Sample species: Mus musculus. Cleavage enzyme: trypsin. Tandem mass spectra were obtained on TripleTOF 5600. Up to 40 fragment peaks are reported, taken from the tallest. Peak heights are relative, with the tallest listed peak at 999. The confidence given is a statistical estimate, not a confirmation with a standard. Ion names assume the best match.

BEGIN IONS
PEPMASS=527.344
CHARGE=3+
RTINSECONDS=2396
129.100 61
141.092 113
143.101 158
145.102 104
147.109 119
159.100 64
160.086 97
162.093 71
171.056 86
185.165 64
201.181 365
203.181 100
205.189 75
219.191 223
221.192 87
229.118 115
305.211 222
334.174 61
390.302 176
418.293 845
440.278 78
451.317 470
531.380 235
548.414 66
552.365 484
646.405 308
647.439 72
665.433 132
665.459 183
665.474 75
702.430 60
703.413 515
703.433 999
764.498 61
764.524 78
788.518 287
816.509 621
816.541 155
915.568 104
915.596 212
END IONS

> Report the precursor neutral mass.
1579.010 Da, i.e. (m/z − 1.00728) × 3.

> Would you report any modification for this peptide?
Yes. To report: an iTRAQ 8-plex tag on the N-terminus and an iTRAQ 8-plex tag on K9.

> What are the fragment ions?
451.317 (y(1) +K(itraq8)), 552.365 (y(2) +T), 665.459 (y(3) +L), 764.524 (y(4) +V), 418.293 (b(1) +(itraq8)-L), 531.380 (b(2) +I), 646.405 (b(3) +D), 703.433 (b(4) +G), 816.509 (b(5) +I), 915.568 (b(6) +V), 647.439 (y(3)-18), 390.302 (a(1)), 788.518 (a(5)), 229.118 (int(ID)), 305.211 (whole tag)

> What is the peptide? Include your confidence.
(itraq8)-LIDGIVLTK(itraq8) - almost certain, 99%

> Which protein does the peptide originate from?
Signal recognition particle receptor subunit alpha (Srpra, Q9DBG7), residues 579 to 587.

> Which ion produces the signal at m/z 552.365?
The ion observed at m/z 552.365 is y(2). It represents the last 2 residues (TK), charge 1+.

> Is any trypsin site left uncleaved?
None.

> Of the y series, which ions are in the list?
y1, y2, y3 and y4.